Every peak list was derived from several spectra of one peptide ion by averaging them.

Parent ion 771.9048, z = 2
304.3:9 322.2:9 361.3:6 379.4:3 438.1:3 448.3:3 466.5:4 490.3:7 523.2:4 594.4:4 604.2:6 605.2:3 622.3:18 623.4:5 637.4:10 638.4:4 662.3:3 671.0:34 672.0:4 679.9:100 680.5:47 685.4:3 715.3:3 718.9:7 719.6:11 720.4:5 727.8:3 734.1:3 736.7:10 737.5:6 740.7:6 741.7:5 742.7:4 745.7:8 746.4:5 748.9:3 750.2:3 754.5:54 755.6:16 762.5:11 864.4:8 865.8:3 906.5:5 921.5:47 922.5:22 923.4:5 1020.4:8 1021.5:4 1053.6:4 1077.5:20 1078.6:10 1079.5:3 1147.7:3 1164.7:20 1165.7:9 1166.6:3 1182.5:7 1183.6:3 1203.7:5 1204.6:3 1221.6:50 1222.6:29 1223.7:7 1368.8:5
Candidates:
1. ALHGSGVGNLFESVR, probability 0.99
Modifications: none | Formula: C67H107N21O21 | Monoisotopic mass: 1541.7950 Da | Explained intensity: 63% | Cleavages seen: 11 of 14 | Protein match: GTPase Der (der, P0A6P5) | Protein's organism: Escherichia coli | Residues whose order the peaks leave open: G4-S5, N9-L10, S13-V14
What each peak is:
304.3 9 b3-18
322.2 9 b3
361.3 6 n/a
379.4 3 n/a
438.1 3 n/a
448.3 3 b5-18
466.5 4 n/a
490.3 7 y4
523.2 4 b6
594.4 4 a7
604.2 6 n/a
605.2 3 n/a
622.3 18 b7
623.4 5 b7 isotope
637.4 10 y5
638.4 4 y5 isotope
662.3 3 n/a
671.0 34 y13-18^2
672.0 4 n/a
679.9 100 y13^2
680.5 47 n/a
685.4 3 n/a
715.3 3 n/a
718.9 7 n/a
719.6 11 n/a
720.4 5 n/a
727.8 3 n/a
734.1 3 n/a
736.7 10 y14^2
737.5 6 n/a
740.7 6 n/a
741.7 5 n/a
742.7 4 n/a
745.7 8 n/a
746.4 5 n/a
748.9 3 n/a
750.2 3 n/a
754.5 54 n/a
755.6 16 n/a
762.5 11 n/a
864.4 8 y7
865.8 3 n/a
906.5 5 b10
921.5 47 y8
922.5 22 y8 isotope
923.4 5 n/a
1020.4 8 y9
1021.5 4 y9 isotope
1053.6 4 b11
1077.5 20 y10
1078.6 10 y10 isotope
1079.5 3 n/a
1147.7 3 n/a
1164.7 20 y11 or b12-18
1165.7 9 n/a
1166.6 3 n/a
1182.5 7 b12
1183.6 3 b12 isotope
1203.7 5 y12-18
1204.6 3 n/a
1221.6 50 y12
1222.6 29 y12 isotope
1223.7 7 n/a
1368.8 5 b14

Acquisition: Taxonomy: Escherichia coli. Fragmentation method: CID. Expect fragment mass errors of up to 0.5 m/z.